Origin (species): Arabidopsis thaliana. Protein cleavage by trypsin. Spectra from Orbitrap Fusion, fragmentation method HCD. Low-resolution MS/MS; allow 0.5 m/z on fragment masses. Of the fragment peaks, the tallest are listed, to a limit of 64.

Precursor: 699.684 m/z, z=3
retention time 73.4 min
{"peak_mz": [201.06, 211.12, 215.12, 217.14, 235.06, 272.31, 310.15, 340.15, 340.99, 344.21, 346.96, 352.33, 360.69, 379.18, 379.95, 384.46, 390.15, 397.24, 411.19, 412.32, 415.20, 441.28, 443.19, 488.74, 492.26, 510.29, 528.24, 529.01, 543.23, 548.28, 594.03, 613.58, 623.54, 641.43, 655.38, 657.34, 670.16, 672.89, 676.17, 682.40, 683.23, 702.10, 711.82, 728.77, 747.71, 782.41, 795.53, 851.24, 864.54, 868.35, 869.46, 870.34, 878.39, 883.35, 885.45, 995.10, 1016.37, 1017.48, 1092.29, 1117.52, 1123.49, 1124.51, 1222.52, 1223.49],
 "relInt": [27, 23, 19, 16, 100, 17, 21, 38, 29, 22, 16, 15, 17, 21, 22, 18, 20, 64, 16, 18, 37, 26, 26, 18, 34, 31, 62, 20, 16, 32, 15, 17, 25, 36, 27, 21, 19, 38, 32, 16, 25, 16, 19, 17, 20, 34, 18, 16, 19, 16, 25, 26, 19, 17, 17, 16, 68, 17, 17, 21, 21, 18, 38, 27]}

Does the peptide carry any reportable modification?
No, there is none to report.

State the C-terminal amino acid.
Glutamate, symbol E.

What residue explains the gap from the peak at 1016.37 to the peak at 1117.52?
With a residue mass of 101.05, threonine (T) matches the gap of 101.15.

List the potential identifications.
EAITLIPIETPGDHEFVSE (confident)

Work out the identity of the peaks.
201.06 (b2) | 235.06 (y2) | 397.24 (b4-H2O) | 415.20 (b4) | 510.29 (b5-H2O) | 528.24 (b5) | 641.43 (b6) | 676.17 (b13++) | 728.77 (y13++) | 1016.37 (y9) | 1017.48 (y9 iso1) | 1117.52 (y10)

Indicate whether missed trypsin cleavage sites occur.
None present.

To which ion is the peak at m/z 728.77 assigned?
m/z 728.77 is assigned as y13++, that is, the last 13 residues (PIETPGDHEFVSE), charge 2+.

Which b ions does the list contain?
b2, b4, b5, b6 and b13.

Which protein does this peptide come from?
Probable ubiquitin-conjugating enzyme E2 23 (UBC23, Q9ZVX1), residues 472 to 490 (shared; other genes: 3).